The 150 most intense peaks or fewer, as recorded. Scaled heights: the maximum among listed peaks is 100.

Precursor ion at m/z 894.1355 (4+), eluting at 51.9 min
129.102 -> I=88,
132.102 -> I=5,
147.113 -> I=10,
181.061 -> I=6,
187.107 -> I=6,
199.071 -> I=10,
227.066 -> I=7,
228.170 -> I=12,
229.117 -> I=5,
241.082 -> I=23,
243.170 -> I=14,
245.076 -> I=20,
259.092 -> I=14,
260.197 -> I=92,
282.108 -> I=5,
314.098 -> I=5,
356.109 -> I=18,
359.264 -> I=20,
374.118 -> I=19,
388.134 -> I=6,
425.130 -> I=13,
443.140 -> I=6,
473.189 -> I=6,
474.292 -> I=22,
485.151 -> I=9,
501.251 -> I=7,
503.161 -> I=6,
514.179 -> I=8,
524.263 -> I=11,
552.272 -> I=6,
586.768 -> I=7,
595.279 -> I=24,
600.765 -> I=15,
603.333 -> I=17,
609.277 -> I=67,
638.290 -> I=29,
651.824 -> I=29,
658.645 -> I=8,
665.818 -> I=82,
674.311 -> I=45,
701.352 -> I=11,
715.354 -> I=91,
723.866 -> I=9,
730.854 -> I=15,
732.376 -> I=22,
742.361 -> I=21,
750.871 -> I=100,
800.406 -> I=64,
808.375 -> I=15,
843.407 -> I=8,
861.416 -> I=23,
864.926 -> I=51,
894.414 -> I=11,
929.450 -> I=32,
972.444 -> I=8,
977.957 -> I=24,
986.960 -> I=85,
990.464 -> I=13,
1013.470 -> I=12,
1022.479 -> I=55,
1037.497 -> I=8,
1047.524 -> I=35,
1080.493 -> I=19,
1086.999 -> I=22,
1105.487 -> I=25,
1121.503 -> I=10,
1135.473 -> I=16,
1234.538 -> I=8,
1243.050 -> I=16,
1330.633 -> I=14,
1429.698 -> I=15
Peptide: C[Carbamidomethyl]GSGPVHISGQHLVAVEEDAES[Phospho]EDEEEEDVKL [confident]
PTMs: carbamidomethylation on C1 and phosphorylation on S22
Chemical formula: C144H226N39O63PS
Calculated monoisotopic mass: 3572.5138 Da
Bonds covered: 22 of 31
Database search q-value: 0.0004
Protein match: Nucleophosmin (NPM1, P06748)
Measured neutral mass: 3572.513 Da
Cleavage: one end was not made by the enzyme
Residues the ladder does not order: C1-I8, S9-Q11
Explained peaks:
b15^2	750.871
y2	260.197
b14^2	715.354
b19^2	986.960
b13^2	665.818
b12^2	609.277
b16^2	800.406
b20^2	1022.479
b17^2	864.926
b18^2	929.450
y9	1105.487
b19-H2O^2	977.957
y7	861.416
int(EE-H2O)	241.082
y6	732.376
y4	474.292
b21^2	1086.999
b15-NH3^2	742.361
int(ED)	245.076
y3	359.264
b11	1080.493
int(EED)	374.118
int(EED-H2O)	356.109
y5	603.333
b12-NH3^2	600.765
b14	1429.698
b8	808.375
b13	1330.633
int(EE)	259.092
y2-NH3	243.170
y8	990.464
int(VK)	228.170
b20-H2O^2	1013.470
b22-H3PO4^2	1121.503
y7-H2O	843.407
y10	1234.538
y8-H2O	972.444
int(ED-H2O)	227.066
int(VEED)	473.189
int(EDEE)	503.161
int(EEE)	388.134
y1	132.102
int(VE)	229.117

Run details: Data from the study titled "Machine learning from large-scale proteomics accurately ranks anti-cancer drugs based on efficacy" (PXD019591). Derived from Homo sapiens. Conditions of this sample: material: cancer cell line. Protein cleavage by trypsin. Instrument: Q Exactive Plus.